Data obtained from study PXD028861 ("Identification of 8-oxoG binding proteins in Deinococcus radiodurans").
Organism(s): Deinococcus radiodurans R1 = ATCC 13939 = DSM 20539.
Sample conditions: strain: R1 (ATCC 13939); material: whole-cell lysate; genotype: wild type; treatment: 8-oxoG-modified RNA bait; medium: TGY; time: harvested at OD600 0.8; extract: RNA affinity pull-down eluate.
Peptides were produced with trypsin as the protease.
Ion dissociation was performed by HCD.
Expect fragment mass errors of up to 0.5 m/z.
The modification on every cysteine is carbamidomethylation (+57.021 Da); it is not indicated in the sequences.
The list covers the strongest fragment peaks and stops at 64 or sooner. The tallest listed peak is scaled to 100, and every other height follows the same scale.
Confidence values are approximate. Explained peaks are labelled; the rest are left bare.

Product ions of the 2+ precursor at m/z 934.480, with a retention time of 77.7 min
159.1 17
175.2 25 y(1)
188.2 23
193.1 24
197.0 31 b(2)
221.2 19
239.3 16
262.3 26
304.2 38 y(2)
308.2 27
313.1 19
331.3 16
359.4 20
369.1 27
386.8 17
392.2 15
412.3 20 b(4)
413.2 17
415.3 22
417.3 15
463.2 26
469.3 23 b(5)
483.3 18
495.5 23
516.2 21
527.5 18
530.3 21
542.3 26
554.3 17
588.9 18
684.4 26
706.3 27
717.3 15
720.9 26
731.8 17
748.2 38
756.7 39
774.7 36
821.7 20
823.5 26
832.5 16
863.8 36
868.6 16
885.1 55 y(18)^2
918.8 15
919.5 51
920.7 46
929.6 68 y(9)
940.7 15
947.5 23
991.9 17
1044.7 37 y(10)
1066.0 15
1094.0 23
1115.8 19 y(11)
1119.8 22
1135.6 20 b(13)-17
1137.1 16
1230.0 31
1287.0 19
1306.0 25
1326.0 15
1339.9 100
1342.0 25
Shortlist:
- VPNTGGLNADGVGLALDER, probability 99%
PTMs: none
Formula: C78H130N24O29
Calculated mass: 1866.9436 Da
Intensity explained: 21%
Backbone bonds with an ion: 9 of 18
Taxon: Deinococcus radiodurans